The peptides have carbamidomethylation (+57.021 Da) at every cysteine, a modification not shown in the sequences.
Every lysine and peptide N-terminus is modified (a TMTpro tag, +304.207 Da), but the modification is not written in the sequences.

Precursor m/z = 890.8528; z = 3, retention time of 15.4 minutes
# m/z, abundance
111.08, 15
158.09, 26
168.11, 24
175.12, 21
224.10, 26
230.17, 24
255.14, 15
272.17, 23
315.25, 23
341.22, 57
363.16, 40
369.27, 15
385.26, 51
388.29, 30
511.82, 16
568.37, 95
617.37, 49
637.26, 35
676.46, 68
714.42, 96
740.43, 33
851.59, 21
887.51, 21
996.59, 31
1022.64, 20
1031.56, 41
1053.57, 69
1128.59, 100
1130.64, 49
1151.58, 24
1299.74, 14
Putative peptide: KVADLYELVQYAGNIIPR
Confidence: 99%
Chemical formula: C111[13C]14H202N26[15N]4O33
Mass error: -1.3 ppm
Matched intensity: 51%
Bond coverage: 10 of 17
Protein: Vacuolar protein sorting-associated protein 35 (VPS35, Q96QK1)
Organism: Homo sapiens
Order not shown by the fragments: V2-D4, Y6-E7, Q10-Y11, A12-I15
Labelled peaks: 175.12 [y1], 272.17 [y2], 385.26 [y3], 740.43 [y7], 1031.56 [y9], 1130.64 [y10], 369.27 [b1²⁺], 1022.64 [b4], 511.82 [b4²⁺], 568.37 [b5²⁺], 714.42 [b7²⁺], 158.09 [y1-NH3], 255.14 [y2-NH3], 341.22 [LVQ internal], 363.16 [QYA internal]

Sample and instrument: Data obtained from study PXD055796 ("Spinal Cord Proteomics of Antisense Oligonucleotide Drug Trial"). Taxon: Homo sapiens. Experimental condition: run type: fraction series; material: spinal cord tissue; extract: high-pH reversed-phase peptide fraction; fraction: 49. Protease for the digest: trypsin. How were the spectra acquired? On Orbitrap Astral, using HCD.